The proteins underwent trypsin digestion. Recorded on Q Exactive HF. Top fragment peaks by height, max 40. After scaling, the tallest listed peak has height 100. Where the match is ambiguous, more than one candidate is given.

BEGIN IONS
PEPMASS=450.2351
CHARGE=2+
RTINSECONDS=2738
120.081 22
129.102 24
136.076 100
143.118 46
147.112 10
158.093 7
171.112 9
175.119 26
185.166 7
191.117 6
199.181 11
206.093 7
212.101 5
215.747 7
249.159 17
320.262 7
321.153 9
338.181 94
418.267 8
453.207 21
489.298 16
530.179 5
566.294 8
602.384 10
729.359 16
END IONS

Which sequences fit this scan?
GLYIDYR [0.99]

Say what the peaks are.
175.119 is y1 +R, 338.181 is y2 +Y, 453.207 is y3 +D, 566.294 is y4 +I, 729.359 is y5 +Y, 171.112 is b2 +GL, 158.093 is y1-NH3, 321.153 is y2-NH3, 143.118 is a2, 136.076 is Imm-Y

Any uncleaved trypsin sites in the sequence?
The peptide contains none.

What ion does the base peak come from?
For m/z 136.076, the assignment is Imm-Y: the immonium ion of tyrosine.

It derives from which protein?
Probable beta-glucosidase F (bglF, Q4WMU3, Aspergillus fumigatus), residues 634 to 640 (not unique: other genes encoding it, 15).

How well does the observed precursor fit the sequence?
m/z calculated: 450.2347. Resulting error: +0.9 ppm.